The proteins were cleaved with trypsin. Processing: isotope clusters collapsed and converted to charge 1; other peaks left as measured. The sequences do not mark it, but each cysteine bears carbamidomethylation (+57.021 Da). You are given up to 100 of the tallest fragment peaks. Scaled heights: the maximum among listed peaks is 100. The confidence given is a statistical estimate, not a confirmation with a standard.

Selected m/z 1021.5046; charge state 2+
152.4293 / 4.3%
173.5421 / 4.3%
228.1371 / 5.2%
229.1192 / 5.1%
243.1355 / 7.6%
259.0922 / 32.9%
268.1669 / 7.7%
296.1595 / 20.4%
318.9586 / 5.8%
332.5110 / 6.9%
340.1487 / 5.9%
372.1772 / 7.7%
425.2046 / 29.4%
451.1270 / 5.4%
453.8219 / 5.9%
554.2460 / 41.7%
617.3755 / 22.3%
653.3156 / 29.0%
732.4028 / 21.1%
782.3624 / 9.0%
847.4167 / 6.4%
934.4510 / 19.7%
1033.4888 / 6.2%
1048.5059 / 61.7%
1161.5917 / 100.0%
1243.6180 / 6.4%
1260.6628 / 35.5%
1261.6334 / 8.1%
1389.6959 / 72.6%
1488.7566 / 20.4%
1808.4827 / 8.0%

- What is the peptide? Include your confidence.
  (pyro)-QAIEEVEVLNSDDSINRK (confidence 0.99)

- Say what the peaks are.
  228.1371 (internal LN) | 229.1192 (internal EV) | 243.1355 (internal IE) | 259.0922 (internal EE) | 268.1669 (a3) | 296.1595 (b3) | 372.1772 (internal IEE) | 425.2046 (b4) | 554.2460 (b5) | 617.3755 (y5) | 653.3156 (b6) | 732.4028 (y6) | 782.3624 (b7) | 847.4167 (y7) | 934.4510 (y8) | 1048.5059 (y9) | 1161.5917 (y10) | 1243.6180 (y11-NH3) | 1260.6628 (y11) | 1389.6959 (y12) | 1488.7566 (y13)

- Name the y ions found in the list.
  y5, y6, y7, y8, y9, y10, y11, y12 and y13.

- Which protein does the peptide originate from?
  Activating transcription factor 7-interacting protein 1 (LOC113498087, A0A7E5VZQ0, Trichoplusia ni), residues 62 to 79.